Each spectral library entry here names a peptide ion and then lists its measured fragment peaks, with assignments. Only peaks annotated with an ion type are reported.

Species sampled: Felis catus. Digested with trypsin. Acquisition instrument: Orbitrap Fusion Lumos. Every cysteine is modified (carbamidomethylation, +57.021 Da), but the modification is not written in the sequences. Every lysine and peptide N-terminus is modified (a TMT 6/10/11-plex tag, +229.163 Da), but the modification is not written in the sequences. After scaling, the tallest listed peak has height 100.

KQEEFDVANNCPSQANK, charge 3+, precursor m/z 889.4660
230.17   18 (intact tag) | 376.28   13 (y1+) | 437.25   11 (y6++) | 473.29   11 (y2-NH3+) |
490.32   15 (y2+) | 561.36   19 (y3+) | 618.34   100 (b6++) | 667.87   16 (b7++) |
760.41   21 (b9++) | 817.43   11 (b10++) | 873.50   46 (y6+) | 1235.66   14 (b6+)
Estimated probability: 99%

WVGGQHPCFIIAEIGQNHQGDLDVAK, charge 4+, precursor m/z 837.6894
110.07   68 (immonium H) | 120.08   12 (immonium F) | 201.09   7 (internal AE) | 230.10   16 (internal PC-CO) |
230.17   36 (intact tag) | 258.09   27 (internal PC) | 376.28   28 (y1+) | 388.25   7 (a1+) |
405.16   39 (internal PCF) | 416.25   14 (b1+) | 447.31   33 (y2+) | 447.74   20 (b6++) |
515.32   12 (b2+) | 518.24   18 (internal PCFI) | 546.38   36 (y3+) | 576.28   26 (b8++) |
606.33   16 (y9++) | 629.36   14 (b4+) | 649.82   48 (b9++) | 661.41   18 (y4+) |
706.36   57 (b10++) | 729.42   24 (a5+) | 755.90   14 (y12++) | 757.42   100 (b5+) |
762.90   29 (b11++) | 774.49   25 (y5+) | 798.42   23 (b12++) | 812.44   10 (y13++) |
833.18   10 (precursor-H2O++++) | 862.94   43 (b13++) | 866.48   34 (a6+) | 889.52   8 (y6+) |
894.48   76 (b6+) | 912.48   28 (y15++) | 946.54   70 (y7+) | 960.51   14 (y16-NH3++) |
969.02   22 (y16++) | 1057.57   18 (y8-NH3+) | 1074.60   29 (y8+) | 1211.66   9 (y9+) |
1212.67   11 (y9+ isotope)
Estimated probability: 99%